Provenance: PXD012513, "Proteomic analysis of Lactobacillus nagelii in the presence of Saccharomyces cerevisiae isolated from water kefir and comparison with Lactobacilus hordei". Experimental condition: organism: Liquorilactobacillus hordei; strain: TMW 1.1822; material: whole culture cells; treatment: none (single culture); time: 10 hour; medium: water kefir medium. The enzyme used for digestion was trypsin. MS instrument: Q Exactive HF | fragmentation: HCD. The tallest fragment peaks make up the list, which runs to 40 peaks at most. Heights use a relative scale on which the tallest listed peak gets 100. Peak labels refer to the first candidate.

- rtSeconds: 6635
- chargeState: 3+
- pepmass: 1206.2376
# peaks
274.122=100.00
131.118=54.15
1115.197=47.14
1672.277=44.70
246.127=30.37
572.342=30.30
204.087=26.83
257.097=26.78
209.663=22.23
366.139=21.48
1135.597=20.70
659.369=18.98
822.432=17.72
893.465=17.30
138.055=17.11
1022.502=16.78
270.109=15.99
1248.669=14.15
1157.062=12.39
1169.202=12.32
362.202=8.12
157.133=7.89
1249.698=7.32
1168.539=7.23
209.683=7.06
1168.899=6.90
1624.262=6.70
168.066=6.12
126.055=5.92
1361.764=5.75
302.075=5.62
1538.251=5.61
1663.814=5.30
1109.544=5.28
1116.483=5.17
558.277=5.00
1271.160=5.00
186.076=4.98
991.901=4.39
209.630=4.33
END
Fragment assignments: {"274.122": "b2", "1115.197": "y29^3+", "1672.277": "y29^2+", "246.127": "a2", "572.342": "y6", "1135.597": "y11", "659.369": "y7", "822.432": "y8", "893.465": "y9", "1022.502": "y10", "270.109": "internal PGD", "1248.669": "y12", "1157.062": "y20^2+", "362.202": "y4", "1168.539": "y30^3+", "1361.764": "y13"}
Match: IC(cam)PGDYNEELINYC(cam)RNEDILLEAYSPLGTGK
Confidence: 0.90
Runners-up: none close
Formula: C157H242N40O54S2
Intensity explained: 59%
Backbone bonds with an ion: 12 of 30
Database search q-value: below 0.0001
From protein: 2,5-diketo-D-gluconic acid reductase (BSQ49_11720, A0A3S6QRQ7)
Protein positions: 174-204
Neutral mass: 3615.691 Da